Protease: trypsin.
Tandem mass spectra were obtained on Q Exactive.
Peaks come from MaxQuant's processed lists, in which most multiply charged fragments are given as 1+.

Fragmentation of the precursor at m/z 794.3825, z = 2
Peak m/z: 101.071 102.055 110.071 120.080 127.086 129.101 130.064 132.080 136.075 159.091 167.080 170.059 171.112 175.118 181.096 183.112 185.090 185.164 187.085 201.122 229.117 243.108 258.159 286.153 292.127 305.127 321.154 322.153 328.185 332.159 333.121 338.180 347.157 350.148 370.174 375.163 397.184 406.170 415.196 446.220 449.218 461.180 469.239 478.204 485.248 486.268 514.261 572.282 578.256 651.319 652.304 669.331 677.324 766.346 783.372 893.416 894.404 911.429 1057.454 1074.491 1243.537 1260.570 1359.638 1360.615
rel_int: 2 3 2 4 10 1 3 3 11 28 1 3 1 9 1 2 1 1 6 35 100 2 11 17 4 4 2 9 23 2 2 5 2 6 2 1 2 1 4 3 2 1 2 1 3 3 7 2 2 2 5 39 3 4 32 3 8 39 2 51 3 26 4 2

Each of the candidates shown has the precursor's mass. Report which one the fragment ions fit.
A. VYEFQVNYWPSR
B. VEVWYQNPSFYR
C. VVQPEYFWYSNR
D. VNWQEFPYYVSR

Choice B (VEVWYQNPSFYR).

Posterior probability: 0.99
Matched peaks: 101.071 (Q immonium); 102.055 (E immonium); 120.080 (F immonium); 136.075 (Y immonium); 159.091 (W immonium); 167.080 (internal PS-H2O); 175.118 (y1+); 185.090 (internal PS); 201.122 (a2+); 229.117 (b2+); 243.108 (internal QN); 258.159 (internal VW-CO); 286.153 (internal VW); 292.127 (internal YQ); 321.154 (y2-NH3+); 322.153 (internal WY-CO); 328.185 (b3+); 332.159 (internal PSF); 338.180 (y2+); 350.148 (internal WY); 397.184 (internal EVW-H2O); 406.170 (internal YQN); 415.196 (internal EVW); 449.218 (internal VWY); 478.204 (internal WYQ); 485.248 (y3+); 486.268 (a4+); 514.261 (b4+); 572.282 (y4+); 578.256 (internal EVWY); 651.319 (y5-H2O+); 652.304 (y5-NH3+); 669.331 (y5+); 677.324 (b5+); 766.346 (y6-NH3+); 783.372 (y6+); 893.416 (y7-H2O+); 894.404 (y7-NH3+); 911.429 (y7+); 1074.491 (y8+); 1243.537 (y9-NH3+); 1260.570 (y9+); 1359.638 (y10+)